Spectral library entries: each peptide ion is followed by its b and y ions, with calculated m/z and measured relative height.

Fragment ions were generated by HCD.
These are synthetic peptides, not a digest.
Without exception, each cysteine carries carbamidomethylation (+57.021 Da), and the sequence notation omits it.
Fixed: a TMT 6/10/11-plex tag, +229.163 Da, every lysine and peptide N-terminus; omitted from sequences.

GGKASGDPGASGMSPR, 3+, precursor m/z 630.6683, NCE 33
MZ: 175.119 | I: 120 | id: y1+; MZ: 272.172 | I: 30 | id: y2+
MZ: 351.239 | I: 10 | id: b3++; MZ: 359.204 | I: 20 | id: y3+
MZ: 386.758 | I: 10 | id: b4++; MZ: 430.208 | I: 10 | id: y9++
MZ: 430.274 | I: 30 | id: b5++; MZ: 458.784 | I: 30 | id: b6++
MZ: 516.298 | I: 999 | id: b7++; MZ: 547.266 | I: 20 | id: y5+
MZ: 593.335 | I: 50 | id: b9++; MZ: 628.854 | I: 30 | id: b10++
MZ: 634.298 | I: 20 | id: y6+; MZ: 672.370 | I: 50 | id: b11++
MZ: 700.880 | I: 90 | id: b12++; MZ: 705.335 | I: 30 | id: y7+
MZ: 762.356 | I: 40 | id: y8+; MZ: 766.401 | I: 40 | id: b13++
MZ: 773.896 | I: 10 | id: y14++; MZ: 809.917 | I: 30 | id: b14++
MZ: 858.443 | I: 30 | id: b15++; MZ: 859.409 | I: 769 | id: y9+
MZ: 1031.589 | I: 20 | id: b7+; MZ: 1189.527 | I: 20 | id: y13+

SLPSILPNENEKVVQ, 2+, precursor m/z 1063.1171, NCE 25
MZ: 317.202 | I: 170 | id: b1+; MZ: 430.286 | I: 929 | id: b2+
MZ: 527.339 | I: 20 | id: b3+; MZ: 614.371 | I: 90 | id: b4+
MZ: 643.351 | I: 10 | id: y9++; MZ: 699.893 | I: 20 | id: y10++
MZ: 702.471 | I: 90 | id: y4+; MZ: 727.455 | I: 380 | id: b5+
MZ: 831.514 | I: 20 | id: y5+; MZ: 840.539 | I: 719 | id: b6+
MZ: 848.478 | I: 200 | id: y13++; MZ: 891.014 | I: 210 | id: b12++
MZ: 905.020 | I: 90 | id: y14++; MZ: 940.548 | I: 519 | id: b13++
MZ: 945.557 | I: 70 | id: y6+; MZ: 990.083 | I: 999 | id: b14++
MZ: 1051.635 | I: 10 | id: b8+; MZ: 1074.599 | I: 20 | id: y7+
MZ: 1180.677 | I: 30 | id: b9+; MZ: 1188.642 | I: 20 | id: y8+
MZ: 1285.695 | I: 430 | id: y9+; MZ: 1398.779 | I: 120 | id: y10+
MZ: 1423.763 | I: 20 | id: b11+; MZ: 1511.863 | I: 10 | id: y11+
MZ: 1598.895 | I: 10 | id: y12+; MZ: 1695.948 | I: 120 | id: y13+

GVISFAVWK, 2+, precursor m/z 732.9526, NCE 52
MZ: 287.192 | I: 999 | id: b1+; MZ: 376.276 | I: 230 | id: y1+
MZ: 386.260 | I: 749 | id: b2+; MZ: 499.344 | I: 310 | id: b3+
MZ: 562.355 | I: 110 | id: y2+; MZ: 586.376 | I: 350 | id: b4+
MZ: 661.423 | I: 20 | id: y3+; MZ: 732.461 | I: 20 | id: y4+
MZ: 733.445 | I: 110 | id: b5+; MZ: 804.482 | I: 50 | id: b6+

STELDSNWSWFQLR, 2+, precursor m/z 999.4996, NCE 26
MZ: 175.119 | I: 260 | id: y1+; MZ: 288.203 | I: 50 | id: y2+
MZ: 317.202 | I: 190 | id: b1+; MZ: 416.262 | I: 60 | id: y3+
MZ: 418.250 | I: 100 | id: b2+; MZ: 547.292 | I: 300 | id: b3+
MZ: 563.330 | I: 110 | id: y4+; MZ: 660.377 | I: 190 | id: b4+
MZ: 749.409 | I: 90 | id: y5+; MZ: 775.404 | I: 999 | id: b5+
MZ: 836.441 | I: 140 | id: y6+; MZ: 862.436 | I: 60 | id: b6+
MZ: 976.478 | I: 150 | id: b7+; MZ: 1022.521 | I: 80 | id: y7+
MZ: 1162.558 | I: 120 | id: b8+; MZ: 1223.596 | I: 769 | id: y9+
MZ: 1249.590 | I: 130 | id: b9+; MZ: 1338.623 | I: 160 | id: y10+
MZ: 1435.669 | I: 90 | id: b10+; MZ: 1451.707 | I: 150 | id: y11+
MZ: 1710.796 | I: 50 | id: b12+; MZ: 1823.880 | I: 50 | id: b13+

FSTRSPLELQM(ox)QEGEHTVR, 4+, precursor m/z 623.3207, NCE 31
MZ: 175.119 | I: 127 | id: y1+; MZ: 256.651 | I: 159 | id: y4++
MZ: 274.187 | I: 48 | id: y2+; MZ: 321.172 | I: 16 | id: y5++
MZ: 349.683 | I: 190 | id: y6++; MZ: 361.213 | I: 63 | id: b4++
MZ: 375.235 | I: 159 | id: y3+; MZ: 404.729 | I: 63 | id: b5++
MZ: 414.204 | I: 63 | id: y7++; MZ: 478.233 | I: 32 | id: y8++
MZ: 509.798 | I: 127 | id: b7++; MZ: 512.294 | I: 238 | id: y4+
MZ: 551.751 | I: 95 | id: y9++; MZ: 565.318 | I: 16 | id: b3+
MZ: 574.319 | I: 714 | id: b8++; MZ: 630.861 | I: 602 | id: b9++
MZ: 641.337 | I: 95 | id: y5+; MZ: 672.322 | I: 16 | id: y11++
MZ: 694.890 | I: 999 | id: b10++; MZ: 698.358 | I: 634 | id: y6+
MZ: 706.016 | I: 48 | id: b16+++; MZ: 739.698 | I: 32 | id: b17+++
MZ: 768.408 | I: 317 | id: b11++; MZ: 772.721 | I: 16 | id: b18+++
MZ: 827.401 | I: 349 | id: y7+; MZ: 832.437 | I: 143 | id: b12++
MZ: 841.912 | I: 16 | id: y14++; MZ: 896.959 | I: 111 | id: b13++
MZ: 925.469 | I: 48 | id: b14++; MZ: 955.459 | I: 190 | id: y8+
MZ: 989.991 | I: 95 | id: b15++; MZ: 1102.495 | I: 48 | id: y9+

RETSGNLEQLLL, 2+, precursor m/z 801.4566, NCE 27
MZ: 245.186 | I: 70 | id: y2+; MZ: 358.270 | I: 10 | id: y3+
MZ: 486.329 | I: 20 | id: y4+; MZ: 494.275 | I: 20 | id: b7++
MZ: 515.314 | I: 10 | id: b2+; MZ: 558.796 | I: 110 | id: b8++
MZ: 622.825 | I: 579 | id: b9++; MZ: 679.367 | I: 999 | id: b10++
MZ: 735.909 | I: 899 | id: b11++; MZ: 987.542 | I: 20 | id: b7+
MZ: 1116.585 | I: 40 | id: b8+; MZ: 1244.643 | I: 40 | id: b9+
MZ: 1357.727 | I: 30 | id: b10+

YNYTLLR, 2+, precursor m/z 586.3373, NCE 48
MZ: 175.119 | I: 999 | id: y1+; MZ: 288.203 | I: 110 | id: y2+
MZ: 393.234 | I: 390 | id: b1+; MZ: 401.287 | I: 70 | id: y3+
MZ: 502.335 | I: 60 | id: y4+; MZ: 507.276 | I: 919 | id: b2+
MZ: 665.398 | I: 40 | id: y5+; MZ: 670.340 | I: 390 | id: b3+
MZ: 771.387 | I: 200 | id: b4+; MZ: 779.441 | I: 40 | id: y6+

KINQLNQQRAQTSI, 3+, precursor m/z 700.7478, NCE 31
MZ: 132.102 | I: 97 | id: y1+; MZ: 219.134 | I: 370 | id: y2+
MZ: 294.218 | I: 161 | id: b1++; MZ: 320.182 | I: 145 | id: y3+
MZ: 350.760 | I: 242 | id: b2++; MZ: 407.781 | I: 370 | id: b3++
MZ: 448.240 | I: 32 | id: y4+; MZ: 471.810 | I: 870 | id: b4++
MZ: 528.352 | I: 999 | id: b5++; MZ: 585.374 | I: 596 | id: b6++
MZ: 587.428 | I: 64 | id: b1+; MZ: 643.844 | I: 32 | id: y11++
MZ: 649.403 | I: 354 | id: b7++; MZ: 675.378 | I: 161 | id: y6+
MZ: 713.433 | I: 226 | id: b8++; MZ: 791.483 | I: 81 | id: b9++
MZ: 803.437 | I: 129 | id: y7+; MZ: 814.555 | I: 48 | id: b3+
MZ: 827.002 | I: 113 | id: b10++; MZ: 891.031 | I: 322 | id: b11++
MZ: 931.496 | I: 177 | id: y8+; MZ: 941.555 | I: 209 | id: b12++
MZ: 985.071 | I: 97 | id: b13++; MZ: 1045.538 | I: 403 | id: y9+
MZ: 1158.623 | I: 97 | id: y10+; MZ: 1286.681 | I: 64 | id: y11+

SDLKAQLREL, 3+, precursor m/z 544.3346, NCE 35
MZ: 132.102 | I: 80 | id: y1+; MZ: 261.145 | I: 20 | id: y2+
MZ: 317.202 | I: 70 | id: b1+; MZ: 417.246 | I: 50 | id: y3+
MZ: 432.229 | I: 719 | id: b2+; MZ: 451.789 | I: 460 | id: b4++
MZ: 487.308 | I: 440 | id: b5++; MZ: 530.330 | I: 60 | id: y4+
MZ: 543.845 | I: 519 | id: y7++; MZ: 545.313 | I: 140 | id: b3+
MZ: 551.337 | I: 999 | id: b6++; MZ: 600.387 | I: 999 | id: y8++
MZ: 607.879 | I: 370 | id: b7++; MZ: 657.901 | I: 130 | id: y9++
MZ: 658.388 | I: 130 | id: y5+; MZ: 729.425 | I: 240 | id: y6+

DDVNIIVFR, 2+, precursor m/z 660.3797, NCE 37
MZ: 175.119 | I: 539 | id: y1+; MZ: 322.187 | I: 80 | id: y2+
MZ: 345.197 | I: 190 | id: b1+; MZ: 421.256 | I: 70 | id: y3+
MZ: 460.224 | I: 460 | id: b2+; MZ: 534.340 | I: 70 | id: y4+
MZ: 559.292 | I: 160 | id: b3+; MZ: 647.424 | I: 50 | id: y5+
MZ: 673.335 | I: 999 | id: b4+; MZ: 761.467 | I: 110 | id: y6+
MZ: 786.419 | I: 809 | id: b5+; MZ: 860.535 | I: 410 | id: y7+
MZ: 899.504 | I: 410 | id: b6+; MZ: 975.562 | I: 270 | id: y8+
MZ: 998.572 | I: 160 | id: b7+

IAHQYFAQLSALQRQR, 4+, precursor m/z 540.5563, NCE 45
MZ: 175.119 | I: 310 | id: y1+; MZ: 276.179 | I: 120 | id: b3++
MZ: 303.178 | I: 60 | id: y2+; MZ: 340.208 | I: 270 | id: b4++
MZ: 343.254 | I: 539 | id: b1+; MZ: 350.714 | I: 10 | id: y5++
MZ: 414.291 | I: 999 | id: b2+; MZ: 421.740 | I: 60 | id: b5++
MZ: 429.749 | I: 50 | id: y7++; MZ: 459.279 | I: 20 | id: y3+
MZ: 486.291 | I: 60 | id: y8++; MZ: 495.274 | I: 20 | id: b6++
MZ: 530.792 | I: 20 | id: b7++; MZ: 550.320 | I: 60 | id: y9++
MZ: 551.350 | I: 460 | id: b3+; MZ: 585.839 | I: 140 | id: y10++
MZ: 587.337 | I: 20 | id: y4+; MZ: 659.373 | I: 120 | id: y11++
MZ: 679.409 | I: 50 | id: b4+; MZ: 700.421 | I: 10 | id: y5+
MZ: 740.905 | I: 60 | id: y12++; MZ: 771.458 | I: 30 | id: y6+
MZ: 804.934 | I: 10 | id: y13++; MZ: 842.472 | I: 120 | id: b5+
MZ: 858.490 | I: 50 | id: y7+; MZ: 971.574 | I: 20 | id: y8+
MZ: 1099.633 | I: 10 | id: y9+

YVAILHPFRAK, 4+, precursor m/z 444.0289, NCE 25
MZ: 283.183 | I: 10 | id: y5+++; MZ: 328.870 | I: 140 | id: y6+++
MZ: 366.564 | I: 50 | id: y7+++; MZ: 375.745 | I: 10 | id: y4++
MZ: 376.276 | I: 20 | id: y1+; MZ: 393.234 | I: 30 | id: b1+
MZ: 404.259 | I: 20 | id: y8+++; MZ: 424.271 | I: 999 | id: y5++
MZ: 427.938 | I: 10 | id: y9+++; MZ: 447.313 | I: 10 | id: y2+
MZ: 463.787 | I: 100 | id: b6++; MZ: 492.302 | I: 100 | id: b2+
MZ: 492.801 | I: 480 | id: y6++; MZ: 549.343 | I: 290 | id: y7++
MZ: 563.339 | I: 290 | id: b3+; MZ: 605.885 | I: 70 | id: y8++
MZ: 641.403 | I: 20 | id: y9++; MZ: 676.423 | I: 300 | id: b4+
MZ: 690.938 | I: 10 | id: y10++; MZ: 789.507 | I: 270 | id: b5+

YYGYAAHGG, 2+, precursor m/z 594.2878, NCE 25
MZ: 270.120 | I: 599 | id: y3+; MZ: 341.157 | I: 100 | id: y4+
MZ: 393.234 | I: 40 | id: b1+; MZ: 412.194 | I: 40 | id: y5+
MZ: 528.261 | I: 979 | id: b7++; MZ: 556.772 | I: 500 | id: b8++
MZ: 613.318 | I: 40 | id: b3+; MZ: 632.279 | I: 10 | id: y7+
MZ: 776.382 | I: 90 | id: b4+; MZ: 795.342 | I: 20 | id: y8+
MZ: 847.419 | I: 260 | id: b5+; MZ: 918.456 | I: 999 | id: b6+

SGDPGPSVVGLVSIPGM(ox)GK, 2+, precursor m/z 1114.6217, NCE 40
MZ: 317.202 | I: 50 | id: b1+; MZ: 374.224 | I: 50 | id: b2+
MZ: 376.276 | I: 80 | id: y1+; MZ: 433.297 | I: 110 | id: y2+
MZ: 489.251 | I: 999 | id: b3+; MZ: 586.303 | I: 30 | id: b4+
MZ: 643.325 | I: 70 | id: b5+; MZ: 734.407 | I: 120 | id: y5+
MZ: 827.410 | I: 90 | id: b7+; MZ: 926.478 | I: 110 | id: b8+
MZ: 934.523 | I: 20 | id: y7+; MZ: 1025.547 | I: 90 | id: b9+
MZ: 1082.568 | I: 120 | id: b10+; MZ: 1195.652 | I: 90 | id: b11+
MZ: 1294.720 | I: 60 | id: b12+; MZ: 1381.752 | I: 60 | id: b13+
MZ: 1494.837 | I: 20 | id: b14+